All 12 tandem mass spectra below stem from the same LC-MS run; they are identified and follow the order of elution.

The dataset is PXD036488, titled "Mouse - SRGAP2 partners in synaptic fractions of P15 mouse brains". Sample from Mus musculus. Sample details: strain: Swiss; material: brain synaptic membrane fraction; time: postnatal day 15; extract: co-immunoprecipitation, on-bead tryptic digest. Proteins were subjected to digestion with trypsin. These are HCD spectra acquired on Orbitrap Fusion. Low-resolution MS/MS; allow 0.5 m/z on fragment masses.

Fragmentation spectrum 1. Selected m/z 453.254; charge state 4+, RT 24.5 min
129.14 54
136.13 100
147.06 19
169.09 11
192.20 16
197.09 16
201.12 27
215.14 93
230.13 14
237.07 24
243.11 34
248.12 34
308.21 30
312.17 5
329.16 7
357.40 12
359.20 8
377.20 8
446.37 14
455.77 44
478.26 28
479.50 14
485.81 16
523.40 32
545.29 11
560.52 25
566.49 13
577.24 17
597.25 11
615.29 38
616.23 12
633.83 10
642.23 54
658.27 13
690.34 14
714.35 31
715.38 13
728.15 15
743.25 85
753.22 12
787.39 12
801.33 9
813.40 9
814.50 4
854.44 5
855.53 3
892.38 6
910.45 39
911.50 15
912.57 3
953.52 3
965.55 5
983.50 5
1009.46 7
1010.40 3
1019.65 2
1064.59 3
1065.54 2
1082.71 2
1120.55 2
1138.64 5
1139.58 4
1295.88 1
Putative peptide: LEISTKEVPVVHTETK, confident
Mods: none
Calculated monoisotopic mass: 1808.9884 Da
Explained intensity: 56%
Backbone bonds with an ion: 14 of 15
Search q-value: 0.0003
Observed mass: 1808.987 Da
Labelled peaks: 215.14 = a_2, 129.14 = y_1-H2O, 455.77 = y_8++, 910.45 = y_8, 615.29 = y_5, 248.12 = y_2, 243.11 = b_2, 523.40 = y_14+++, 714.35 = y_6, 308.21 = y_5++, 478.26 = y_4, 147.06 = y_1, 485.81 = y_13+++, 728.15 = y_13++, 911.50 = y_8 isotope, 230.13 = y_2-H2O, 715.38 = y_6 isotope, 566.49 = y_15+++, 616.23 = y_5 isotope, 597.25 = y_5-H2O, 633.83 = y_11++, 813.40 = y_7, 801.33 = b_7, 377.20 = y_3, 359.20 = y_3-H2O, 1009.46 = y_9, 892.38 = y_8-H2O, 1138.64 = y_10, 814.50 = y_7 isotope, 1139.58 = y_10 isotope, 1010.40 = y_9 isotope, 1120.55 = y_10-H2O

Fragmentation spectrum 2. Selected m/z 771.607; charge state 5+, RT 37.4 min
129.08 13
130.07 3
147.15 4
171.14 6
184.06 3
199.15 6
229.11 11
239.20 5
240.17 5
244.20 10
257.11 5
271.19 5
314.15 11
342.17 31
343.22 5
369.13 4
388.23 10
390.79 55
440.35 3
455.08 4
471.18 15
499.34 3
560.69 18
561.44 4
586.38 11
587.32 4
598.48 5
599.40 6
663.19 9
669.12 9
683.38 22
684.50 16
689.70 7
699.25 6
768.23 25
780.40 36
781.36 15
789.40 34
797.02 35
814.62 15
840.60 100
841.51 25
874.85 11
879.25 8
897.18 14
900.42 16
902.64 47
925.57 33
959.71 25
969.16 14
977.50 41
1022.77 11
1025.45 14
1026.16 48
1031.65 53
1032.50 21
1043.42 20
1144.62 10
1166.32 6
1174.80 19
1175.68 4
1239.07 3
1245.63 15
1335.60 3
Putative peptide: (ac)-GEIEQKPTPASRLGAPENSGISTLERGQKPPPTPSGK, confident
Mods: acetylation on the N-terminus
Calculated monoisotopic mass: 3852.9970 Da
Explained intensity: 72%
Backbone bonds with an ion: 18 of 36
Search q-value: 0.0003
Observed mass: 3852.999 Da
Labelled peaks: 840.60 = y_16++ or y_25+++, 390.79 = y_8++, 1031.65 = b_20++, 1026.16 = y_20++, 902.64 = b_17++, 977.50 = y_29+++, 780.40 = y_8, 797.02 = y_15++, 789.40 = b_15++, 925.57 = y_18++, 342.17 = b_3, 768.23 = precursor-H2O^5, 959.71 = b_18++, 683.38 = y_7, 1043.42 = y_31+++, 1174.80 = y_23++, 471.18 = b_4, 781.36 = y_8 isotope, 969.16 = y_19++, 897.18 = y_17++, 129.08 = y_1-H2O, 586.38 = y_6, 314.15 = a_3, 229.11 = b_2, 388.23 = y_4, 669.12 = b_12++ or b_19+++, 599.40 = b_5, 587.32 = y_6 isotope, 147.15 = y_1

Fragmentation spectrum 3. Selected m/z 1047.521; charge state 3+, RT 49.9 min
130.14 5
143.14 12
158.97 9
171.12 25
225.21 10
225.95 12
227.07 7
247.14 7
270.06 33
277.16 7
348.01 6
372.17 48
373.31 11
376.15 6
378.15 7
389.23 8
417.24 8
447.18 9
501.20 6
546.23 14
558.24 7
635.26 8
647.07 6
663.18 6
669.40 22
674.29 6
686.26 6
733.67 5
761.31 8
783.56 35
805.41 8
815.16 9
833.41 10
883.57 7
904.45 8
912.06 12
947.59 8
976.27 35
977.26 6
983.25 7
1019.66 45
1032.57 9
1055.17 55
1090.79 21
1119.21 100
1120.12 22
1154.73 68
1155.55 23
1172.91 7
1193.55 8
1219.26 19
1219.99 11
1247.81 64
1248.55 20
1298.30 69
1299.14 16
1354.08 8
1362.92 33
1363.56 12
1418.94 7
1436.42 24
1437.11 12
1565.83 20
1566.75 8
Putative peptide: AVVFETGEAGAASGAGSLPGEVRTQEPAEPQK, confident
Mods: none
Calculated monoisotopic mass: 3139.5422 Da
Explained intensity: 75%
Backbone bonds with an ion: 19 of 31
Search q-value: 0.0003
Observed mass: 3139.541 Da
Labelled peaks: 1119.21 = y_23++, 1298.30 = y_27++, 1154.73 = y_24++, 1247.81 = y_26++, 1055.17 = y_21++, 372.17 = y_3, 1019.66 = y_20++, 976.27 = y_19++, 783.56 = y_14++, 270.06 = b_3, 1362.92 = y_28++, 171.12 = b_2, 1436.42 = y_29++, 669.40 = y_6, 1090.79 = y_22++, 1565.83 = y_14, 1219.26 = y_25++, 546.23 = b_5, 143.14 = a_2, 912.06 = y_17++, 373.31 = y_3 isotope, 833.41 = b_8, 1032.57 = b_11, 417.24 = b_4, 947.59 = y_18++, 1566.75 = y_14 isotope, 904.45 = b_9, 389.23 = a_4, 805.41 = a_8, 883.57 = y_16++, 686.26 = b_7-H2O, 501.20 = y_4, 130.14 = y_1-NH3

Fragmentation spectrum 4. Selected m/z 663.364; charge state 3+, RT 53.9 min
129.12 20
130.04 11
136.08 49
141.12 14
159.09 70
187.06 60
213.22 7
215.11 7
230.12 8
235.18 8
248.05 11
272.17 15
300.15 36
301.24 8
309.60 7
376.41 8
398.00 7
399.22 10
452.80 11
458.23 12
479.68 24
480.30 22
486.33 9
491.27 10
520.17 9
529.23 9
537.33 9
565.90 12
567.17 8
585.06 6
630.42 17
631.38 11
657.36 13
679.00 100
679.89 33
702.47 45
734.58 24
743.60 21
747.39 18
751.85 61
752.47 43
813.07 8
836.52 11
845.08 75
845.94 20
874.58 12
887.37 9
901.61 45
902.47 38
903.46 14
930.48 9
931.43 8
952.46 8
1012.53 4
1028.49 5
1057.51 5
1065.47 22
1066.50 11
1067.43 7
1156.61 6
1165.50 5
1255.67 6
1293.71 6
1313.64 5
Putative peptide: SVLWVSADGLRVVDDKTK, confident
Mods: none
Calculated monoisotopic mass: 1987.0738 Da
Explained intensity: 43%
Backbone bonds with an ion: 10 of 17
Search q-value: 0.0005
Observed mass: 1987.070 Da
Labelled peaks: 845.08 = y_15++, 159.09 = imm(W), 751.85 = y_14++, 187.06 = b_2, 702.47 = y_13++, 901.61 = y_16++, 300.15 = b_3, 129.12 = y_1-H2O, 272.17 = a_3, 657.36 = precursor-H2O+++, 458.23 = b_9++ or a_4, 565.90 = y_10++, 248.05 = y_2, 491.27 = y_4, 537.33 = y_9++, 486.33 = b_4, 567.17 = b_5-H2O, 376.41 = y_3, 230.12 = y_2-H2O, 1028.49 = b_10

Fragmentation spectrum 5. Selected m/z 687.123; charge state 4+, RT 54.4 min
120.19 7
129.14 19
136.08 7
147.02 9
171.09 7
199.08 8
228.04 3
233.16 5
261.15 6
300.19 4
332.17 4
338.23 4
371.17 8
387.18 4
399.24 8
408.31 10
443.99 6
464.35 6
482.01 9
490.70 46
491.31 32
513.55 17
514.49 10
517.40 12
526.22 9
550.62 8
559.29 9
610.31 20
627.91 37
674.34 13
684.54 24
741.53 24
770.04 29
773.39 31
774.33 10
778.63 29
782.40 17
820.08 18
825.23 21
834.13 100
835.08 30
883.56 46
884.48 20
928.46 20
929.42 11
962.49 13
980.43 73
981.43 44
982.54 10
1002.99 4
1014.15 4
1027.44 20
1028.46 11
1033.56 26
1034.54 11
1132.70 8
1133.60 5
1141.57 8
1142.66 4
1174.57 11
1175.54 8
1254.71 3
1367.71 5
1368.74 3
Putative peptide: LSTHSPFRTLNINGQVPTGDGPPLVK, confident
Mods: none
Calculated monoisotopic mass: 2744.4610 Da
Explained intensity: 55%
Backbone bonds with an ion: 11 of 25
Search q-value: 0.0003
Observed mass: 2744.463 Da
Labelled peaks: 834.13 = b_15++ or b_24+++, 980.43 = y_10, 490.70 = y_10++, 883.56 = b_16++ or y_9, 981.43 = y_10 isotope, 627.91 = b_11++, 770.04 = b_14++, 741.53 = b_13++, 684.54 = b_12++, 1027.44 = b_9, 610.31 = y_6, 513.55 = b_14+++, 782.40 = y_8, 674.34 = b_19+++, 962.49 = y_10-H2O, 1028.46 = b_9 isotope, 147.02 = y_1, 526.22 = b_5, 120.19 = imm(F), 1367.71 = b_12, 1254.71 = b_11, 1368.74 = b_12 isotope, 228.04 = y_2-H2O

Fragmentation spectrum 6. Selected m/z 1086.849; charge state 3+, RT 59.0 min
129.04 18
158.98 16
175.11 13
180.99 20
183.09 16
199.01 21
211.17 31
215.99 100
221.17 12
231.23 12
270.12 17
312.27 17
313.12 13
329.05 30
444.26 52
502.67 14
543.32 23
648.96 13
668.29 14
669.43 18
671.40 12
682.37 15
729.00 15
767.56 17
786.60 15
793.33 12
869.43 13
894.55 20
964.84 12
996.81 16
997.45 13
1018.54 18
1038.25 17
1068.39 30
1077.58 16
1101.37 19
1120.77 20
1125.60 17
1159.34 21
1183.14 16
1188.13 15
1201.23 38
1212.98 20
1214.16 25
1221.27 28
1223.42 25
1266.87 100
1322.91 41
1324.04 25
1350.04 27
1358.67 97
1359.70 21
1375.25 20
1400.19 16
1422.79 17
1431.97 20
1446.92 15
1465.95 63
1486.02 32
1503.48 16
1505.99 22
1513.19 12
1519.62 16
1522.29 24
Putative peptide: SQIDVALSQDSTYQGERAYQHGGVTGLSQY, probable
Mods: none
Calculated monoisotopic mass: 3257.5225 Da
Explained intensity: 50%
Backbone bonds with an ion: 14 of 29
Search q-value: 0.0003
Observed mass: 3257.525 Da
Labelled peaks: 1266.87 = y_23++, 215.99 = b_2, 1358.67 = y_25++, 1465.95 = y_27++, 444.26 = b_4, 1322.91 = y_24++, 329.05 = b_3, 1223.42 = y_22++, 1214.16 = y_22-H2O++, 1522.29 = y_28++, 543.32 = b_5, 1159.34 = y_21++, 199.01 = b_2-NH3, 1375.25 = b_26++, 1431.97 = b_27++, 1101.37 = y_20++, 1018.54 = y_10, 767.56 = y_7, 1422.79 = b_27-H2O++, 1519.62 = b_14-NH3 or y_14-NH3, 668.29 = y_6

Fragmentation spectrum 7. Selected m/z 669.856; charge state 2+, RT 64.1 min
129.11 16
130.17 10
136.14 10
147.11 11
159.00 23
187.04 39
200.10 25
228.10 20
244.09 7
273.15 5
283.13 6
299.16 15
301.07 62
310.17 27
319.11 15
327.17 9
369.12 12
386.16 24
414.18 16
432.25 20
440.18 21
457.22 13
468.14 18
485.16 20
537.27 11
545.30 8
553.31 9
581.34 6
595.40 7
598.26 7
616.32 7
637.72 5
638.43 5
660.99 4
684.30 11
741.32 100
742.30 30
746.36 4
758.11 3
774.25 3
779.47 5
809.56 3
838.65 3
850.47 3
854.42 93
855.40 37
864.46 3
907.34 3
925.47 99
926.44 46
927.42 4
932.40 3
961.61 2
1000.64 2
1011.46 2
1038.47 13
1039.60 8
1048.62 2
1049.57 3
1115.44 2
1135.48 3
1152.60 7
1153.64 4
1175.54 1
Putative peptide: GENLAIGFNIYK, confident
Mods: none
Calculated monoisotopic mass: 1337.6980 Da
Explained intensity: 76%
Backbone bonds with an ion: 9 of 11
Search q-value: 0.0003
Observed mass: 1337.697 Da
Labelled peaks: 741.32 = y_6, 925.47 = y_8, 854.42 = y_7, 301.07 = b_3, 926.44 = y_8 isotope, 187.04 = b_2, 855.40 = y_7 isotope, 742.30 = y_6 isotope, 310.17 = y_2, 386.16 = a_4, 159.00 = a_2, 485.16 = b_5, 468.14 = b_5-NH3, 129.11 = y_1-H2O, 414.18 = b_4, 457.22 = a_5, 1038.47 = y_9, 147.11 = y_1, 684.30 = y_5, 537.27 = y_4, 136.14 = imm(Y), 1039.60 = y_9 isotope, 598.26 = b_6, 1152.60 = y_10, 581.34 = b_6-NH3, 283.13 = b_3-H2O, 273.15 = a_3, 1153.64 = y_10 isotope, 660.99 = precursor-H2O++, 1135.48 = y_10-NH3, 1011.46 = b_10-H2O, 1175.54 = b_11-NH3

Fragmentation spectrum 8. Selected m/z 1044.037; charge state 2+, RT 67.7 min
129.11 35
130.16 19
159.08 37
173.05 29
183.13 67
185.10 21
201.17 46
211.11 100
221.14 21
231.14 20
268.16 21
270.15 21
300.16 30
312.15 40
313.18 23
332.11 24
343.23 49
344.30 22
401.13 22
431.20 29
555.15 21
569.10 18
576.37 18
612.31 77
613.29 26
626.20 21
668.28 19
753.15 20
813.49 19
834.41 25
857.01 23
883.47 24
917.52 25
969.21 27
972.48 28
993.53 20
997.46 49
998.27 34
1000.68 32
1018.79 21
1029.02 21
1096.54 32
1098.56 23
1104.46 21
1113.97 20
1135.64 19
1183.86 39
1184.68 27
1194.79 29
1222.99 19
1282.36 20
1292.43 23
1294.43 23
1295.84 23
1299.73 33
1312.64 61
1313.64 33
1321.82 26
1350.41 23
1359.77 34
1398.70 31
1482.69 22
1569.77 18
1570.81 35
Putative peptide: SLMSVSGIESVNGDVPATPVK, confident
Mods: none
Calculated monoisotopic mass: 2086.0616 Da
Explained intensity: 36%
Backbone bonds with an ion: 11 of 20
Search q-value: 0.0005
Observed mass: 2086.059 Da
Labelled peaks: 612.31 = y_6, 183.13 = b_2-H2O, 1312.64 = y_13, 997.46 = y_10, 343.23 = y_3, 201.17 = b_2, 129.11 = y_1-H2O, 998.27 = y_10 isotope, 1313.64 = y_13 isotope, 1096.54 = y_11, 1000.68 = y_20++, 173.05 = a_2, 613.29 = y_6 isotope, 332.11 = b_3, 883.47 = y_9, 401.13 = b_4-H2O, 1482.69 = y_15, 1569.77 = y_16

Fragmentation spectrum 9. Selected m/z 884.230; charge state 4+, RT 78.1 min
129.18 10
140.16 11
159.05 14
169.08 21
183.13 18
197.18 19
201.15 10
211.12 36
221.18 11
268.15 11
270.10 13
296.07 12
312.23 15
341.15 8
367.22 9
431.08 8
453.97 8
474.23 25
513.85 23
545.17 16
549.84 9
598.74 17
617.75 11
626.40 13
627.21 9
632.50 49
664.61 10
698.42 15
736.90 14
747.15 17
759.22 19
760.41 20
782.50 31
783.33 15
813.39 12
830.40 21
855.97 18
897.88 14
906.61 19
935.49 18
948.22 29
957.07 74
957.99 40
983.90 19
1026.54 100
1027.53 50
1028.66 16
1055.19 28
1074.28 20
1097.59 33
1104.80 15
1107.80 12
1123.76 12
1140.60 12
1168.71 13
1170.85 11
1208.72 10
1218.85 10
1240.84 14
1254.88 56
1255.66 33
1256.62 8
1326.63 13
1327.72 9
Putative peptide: REEAARLAQEAPGLAFTTPVVASAAPVATLAPTTR, probable
Mods: none
Calculated monoisotopic mass: 3532.9002 Da
Explained intensity: 44%
Backbone bonds with an ion: 14 of 34
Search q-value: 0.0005
Observed mass: 3532.891 Da
Labelled peaks: 1026.54 = y_10, 957.07 = b_18++, 1254.88 = b_25++, 1027.53 = y_10 isotope, 1097.59 = y_11, 782.50 = b_15++, 1055.19 = b_20++, 474.23 = y_4, 830.40 = y_8, 906.61 = b_17++, 855.97 = b_16++, 747.15 = b_14++, 545.17 = y_5, 1104.80 = b_21++, 1326.63 = y_14, 1168.71 = y_12, 813.39 = y_8-NH3 or b_24+++, 1140.60 = b_22++, 268.15 = b_2-H2O, 1327.72 = y_14 isotope

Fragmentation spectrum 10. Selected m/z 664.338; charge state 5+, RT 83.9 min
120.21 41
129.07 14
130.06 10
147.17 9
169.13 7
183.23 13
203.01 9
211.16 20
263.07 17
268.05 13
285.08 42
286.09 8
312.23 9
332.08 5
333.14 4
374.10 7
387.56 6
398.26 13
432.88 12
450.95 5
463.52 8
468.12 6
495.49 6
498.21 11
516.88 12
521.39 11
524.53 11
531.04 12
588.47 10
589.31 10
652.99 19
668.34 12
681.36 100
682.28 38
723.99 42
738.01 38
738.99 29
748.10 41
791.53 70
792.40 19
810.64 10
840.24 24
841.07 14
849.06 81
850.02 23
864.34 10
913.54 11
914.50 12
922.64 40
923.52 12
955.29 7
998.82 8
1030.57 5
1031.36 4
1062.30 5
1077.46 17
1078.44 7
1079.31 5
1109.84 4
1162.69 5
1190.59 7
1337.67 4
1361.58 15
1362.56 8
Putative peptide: FHLDLTHPVEDGIFDSGNFEQFLREKVK, confident
Mods: none
Calculated monoisotopic mass: 3316.6517 Da
Explained intensity: 54%
Backbone bonds with an ion: 12 of 27
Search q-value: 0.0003
Observed mass: 3316.654 Da
Labelled peaks: 681.36 = b_12++, 849.06 = y_14++, 791.53 = y_13++, 285.08 = b_2, 120.21 = imm(F), 748.10 = y_12++, 922.64 = y_15++, 738.01 = b_13++, 652.99 = b_11++ or y_16+++, 1361.58 = b_12, 129.07 = y_1-H2O, 398.26 = b_3, 432.88 = b_7++, 531.04 = b_9++, 913.54 = y_15-H2O++, 524.53 = y_8++, 864.34 = b_7, 147.17 = y_1, 1362.56 = b_12 isotope, 374.10 = y_3, 1030.57 = y_8-NH3, 1337.67 = y_23-H2O++

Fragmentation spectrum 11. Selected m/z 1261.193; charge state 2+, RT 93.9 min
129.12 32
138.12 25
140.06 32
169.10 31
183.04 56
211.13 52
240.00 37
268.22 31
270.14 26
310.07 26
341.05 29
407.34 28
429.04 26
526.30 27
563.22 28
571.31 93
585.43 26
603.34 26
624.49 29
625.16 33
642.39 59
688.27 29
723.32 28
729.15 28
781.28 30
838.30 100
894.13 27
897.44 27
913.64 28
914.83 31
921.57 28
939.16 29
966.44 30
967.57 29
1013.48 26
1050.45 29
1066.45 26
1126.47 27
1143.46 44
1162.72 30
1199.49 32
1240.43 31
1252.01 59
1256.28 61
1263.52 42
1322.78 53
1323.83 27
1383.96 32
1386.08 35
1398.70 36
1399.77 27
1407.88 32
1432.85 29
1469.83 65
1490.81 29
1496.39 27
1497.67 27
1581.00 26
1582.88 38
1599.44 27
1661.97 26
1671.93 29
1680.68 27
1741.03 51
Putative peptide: GVPVAEEVSALFAGELNPVAPKAQK, probable
Mods: none
Calculated monoisotopic mass: 2520.3588 Da
Explained intensity: 25%
Backbone bonds with an ion: 6 of 24
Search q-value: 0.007
Observed mass: 2520.371 Da
Labelled peaks: 571.31 = y_5, 1469.83 = y_14, 642.39 = y_6, 1252.01 = precursor-H2O++, 1322.78 = y_13, 1741.03 = y_17, 1582.88 = y_15, 129.12 = a_2, 1199.49 = b_12, 781.28 = b_8, 921.57 = b_10-H2O, 1323.83 = y_13 isotope

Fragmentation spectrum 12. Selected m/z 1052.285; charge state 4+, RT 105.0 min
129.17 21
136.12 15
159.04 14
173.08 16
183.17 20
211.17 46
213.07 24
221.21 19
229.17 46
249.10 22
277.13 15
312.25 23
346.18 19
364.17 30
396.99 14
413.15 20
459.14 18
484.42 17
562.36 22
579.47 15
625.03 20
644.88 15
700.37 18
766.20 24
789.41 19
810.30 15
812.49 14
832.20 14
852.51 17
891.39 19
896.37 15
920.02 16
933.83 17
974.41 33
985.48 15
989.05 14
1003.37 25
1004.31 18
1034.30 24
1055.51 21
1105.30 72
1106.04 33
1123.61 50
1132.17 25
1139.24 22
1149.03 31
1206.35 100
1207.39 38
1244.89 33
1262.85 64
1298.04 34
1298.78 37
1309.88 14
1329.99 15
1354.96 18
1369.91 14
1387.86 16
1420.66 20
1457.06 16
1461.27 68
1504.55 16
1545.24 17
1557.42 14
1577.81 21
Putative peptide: FESITTNGDSFSPDLALDSPGTDHFVIIAQLKEEVATLK, probable
Mods: none
Calculated monoisotopic mass: 4205.1056 Da
Explained intensity: 43%
Backbone bonds with an ion: 13 of 38
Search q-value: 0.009
Observed mass: 4205.111 Da
Labelled peaks: 1206.35 = y_22++, 1105.30 = y_20++, 1461.27 = y_27++, 1262.85 = y_23++, 1298.04 = y_24++, 974.41 = y_27+++, 1149.03 = y_21++, 364.17 = b_3, 1003.37 = y_28+++, 766.20 = y_21+++, 1034.30 = b_10-H2O, 249.10 = a_2, 1577.81 = y_29++, 129.17 = y_1-H2O, 789.41 = y_7, 346.18 = b_3-H2O, 1354.96 = y_25++, 459.14 = b_4-H2O or y_8++, 1504.55 = y_28++, 920.02 = y_16++, 277.13 = b_2